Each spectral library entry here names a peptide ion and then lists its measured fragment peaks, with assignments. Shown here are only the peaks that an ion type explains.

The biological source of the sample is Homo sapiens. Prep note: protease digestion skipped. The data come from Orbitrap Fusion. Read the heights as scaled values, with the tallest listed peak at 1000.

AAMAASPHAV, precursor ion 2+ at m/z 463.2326
104.052; 390 [Imm-M]
110.071; 284 [Imm-H]
115.086; 263 [a2]
118.086; 110 [y1]
274.122; 286 [b3]
326.181; 241 [y3]
454.226; 194 [parent-H2O²⁺]
510.268; 389 [y5]
581.305; 491 [y6]
652.342; 691 [y7]
783.380; 1000 [y8]
Estimated confidence: confident